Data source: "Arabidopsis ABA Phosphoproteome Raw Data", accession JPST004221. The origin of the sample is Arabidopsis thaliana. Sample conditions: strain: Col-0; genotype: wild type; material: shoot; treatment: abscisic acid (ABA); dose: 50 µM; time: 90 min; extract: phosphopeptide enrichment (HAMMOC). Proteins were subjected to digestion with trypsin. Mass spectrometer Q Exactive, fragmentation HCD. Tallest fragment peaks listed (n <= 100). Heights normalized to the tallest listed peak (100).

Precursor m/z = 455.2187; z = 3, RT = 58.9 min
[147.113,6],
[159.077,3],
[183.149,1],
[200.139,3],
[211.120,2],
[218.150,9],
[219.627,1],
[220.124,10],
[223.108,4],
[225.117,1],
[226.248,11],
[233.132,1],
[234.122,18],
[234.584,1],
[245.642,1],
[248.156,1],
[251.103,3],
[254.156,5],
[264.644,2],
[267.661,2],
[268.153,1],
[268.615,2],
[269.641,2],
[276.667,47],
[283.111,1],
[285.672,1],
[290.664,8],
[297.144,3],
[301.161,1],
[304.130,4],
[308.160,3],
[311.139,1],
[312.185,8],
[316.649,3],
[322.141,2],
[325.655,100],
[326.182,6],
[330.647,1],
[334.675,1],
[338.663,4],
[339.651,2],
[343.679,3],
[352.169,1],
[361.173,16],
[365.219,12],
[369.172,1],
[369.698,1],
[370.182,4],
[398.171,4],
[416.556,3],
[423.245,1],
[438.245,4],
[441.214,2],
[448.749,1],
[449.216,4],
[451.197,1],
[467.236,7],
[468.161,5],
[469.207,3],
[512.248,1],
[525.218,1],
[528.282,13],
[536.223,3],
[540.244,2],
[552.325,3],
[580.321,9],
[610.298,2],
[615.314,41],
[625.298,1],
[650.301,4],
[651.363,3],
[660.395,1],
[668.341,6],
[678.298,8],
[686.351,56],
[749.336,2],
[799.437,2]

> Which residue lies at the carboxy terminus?
Lysine [K].

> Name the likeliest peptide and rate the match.
GSRS[Phospho]PLASYFAK (confidence 0.95)

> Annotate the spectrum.
147.113 = y1; 159.077 = internal AS; 200.139 = y2-H2O; 218.150 = y2; 223.108 = internal SY-CO; 234.122 = b5-H3PO4++; 234.584 = b4++; 251.103 = internal SY; 264.644 = y4++; 283.111 = b5++; 290.664 = b6-H3PO4++; 301.161 = b3; 304.130 = internal ASY-H2O; 308.160 = y5++; 311.139 = internal YF; 322.141 = internal ASY; 326.182 = b7-H3PO4++; 330.647 = b6-H2O++; 334.675 = y6-H2O++; 339.651 = b6++; 343.679 = y6++; 365.219 = y3; 369.698 = b8-H3PO4++; 370.182 = b4-H3PO4; 398.171 = internal SYF; 448.749 = y8++; 449.216 = p-H2O+++; 467.236 = b5-H3PO4; 468.161 = b4; 469.207 = internal ASYF; 528.282 = y4; 580.321 = b6-H3PO4; 610.298 = y10++; 615.314 = y5; 650.301 = a6; 651.363 = b7-H3PO4; 668.341 = y6-H2O; 678.298 = b6; 686.351 = y6; 749.336 = b7; 799.437 = y7

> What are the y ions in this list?
y1, y2, y3, y4, y5, y6, y7, y8 and y10.

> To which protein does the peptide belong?
(thale cress) hypothetical protein (AT9943_LOCUS7267, A0A7G2EBR4), residues 63 to 74 (other genes whose proteins hold it: 4).

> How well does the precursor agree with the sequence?
That is an error of +0.7 ppm, since the calculated m/z is 455.2184.

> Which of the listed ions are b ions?
b3, b4, b5, b6 and b7.